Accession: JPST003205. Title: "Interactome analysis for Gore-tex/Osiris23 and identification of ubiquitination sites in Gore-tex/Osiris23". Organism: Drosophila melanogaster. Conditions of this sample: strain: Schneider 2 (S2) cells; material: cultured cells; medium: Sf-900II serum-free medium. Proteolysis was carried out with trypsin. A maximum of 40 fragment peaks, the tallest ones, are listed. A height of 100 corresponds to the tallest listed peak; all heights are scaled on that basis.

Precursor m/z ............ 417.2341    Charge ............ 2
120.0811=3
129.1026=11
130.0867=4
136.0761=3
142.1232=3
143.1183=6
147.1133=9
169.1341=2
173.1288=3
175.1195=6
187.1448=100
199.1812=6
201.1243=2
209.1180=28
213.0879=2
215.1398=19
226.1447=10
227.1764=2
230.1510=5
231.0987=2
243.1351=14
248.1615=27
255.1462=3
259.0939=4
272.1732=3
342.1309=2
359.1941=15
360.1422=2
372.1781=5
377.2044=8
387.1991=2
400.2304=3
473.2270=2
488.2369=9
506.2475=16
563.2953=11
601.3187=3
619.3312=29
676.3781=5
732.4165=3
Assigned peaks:
- 147.1133: y1
- 248.1615: y2
- 377.2044: y3
- 506.2475: y4
- 619.3312: y5
- 732.4165: y6
- 215.1398: b2
- 129.1026: y1-H2O
- 130.0867: y1-NH3
- 230.1510: y2-H2O
- 359.1941: y3-H2O
- 488.2369: y4-H2O
- 601.3187: y5-H2O
- 187.1448: a2
- 199.1812: internal LI-CO
- 213.0879: internal ET-H2O
- 227.1764: internal LI
- 231.0987: internal ET
- 243.1351: internal IE
- 259.0939: internal EE
- 342.1309: internal EET-H2O
- 360.1422: internal EET
- 372.1781: internal IEE
- 473.2270: internal IEET
Proposed peptide: TLIEETK (confident, 99%)
Modified residues: none
Elemental formula: C36H64N8O14
Calculated mass: 832.4542 Da
Explained intensity: 77%
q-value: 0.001
Protein: ATPase family AAA domain-containing protein 3A homolog (bor, Q9VEX6)
Position in protein: 124-130
Species: Drosophila melanogaster
Observed mass: 832.454 Da